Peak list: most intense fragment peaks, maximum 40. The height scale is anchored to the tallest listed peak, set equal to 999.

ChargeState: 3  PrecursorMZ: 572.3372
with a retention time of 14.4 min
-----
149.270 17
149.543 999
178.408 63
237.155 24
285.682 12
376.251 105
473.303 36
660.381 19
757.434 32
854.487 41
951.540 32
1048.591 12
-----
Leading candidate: [+304.2071]-APPPPPPPPPPPPR
Probability: 0.99
Mods: a TMTpro tag on the N-terminus
Theoretical neutral mass: 1713.9891 Da
Precursor mass error: +0.4 ppm
Explained intensity: 20%
Bond coverage: 7 of 13
Species: Homo sapiens
Residues whose order the peaks leave open: P9-R14
Fragment assignments:
- y(6), 660.381
- y(7), 757.434
- y(8), 854.487
- y(9), 951.540
- y(10), 1048.591
- b(1), 376.251
- b(2), 473.303

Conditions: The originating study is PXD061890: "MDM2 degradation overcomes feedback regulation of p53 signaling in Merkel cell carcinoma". The analysed material came from Homo sapiens. Digestion was done with trypsin. Spectra from Orbitrap Fusion Lumos, fragmentation method HCD.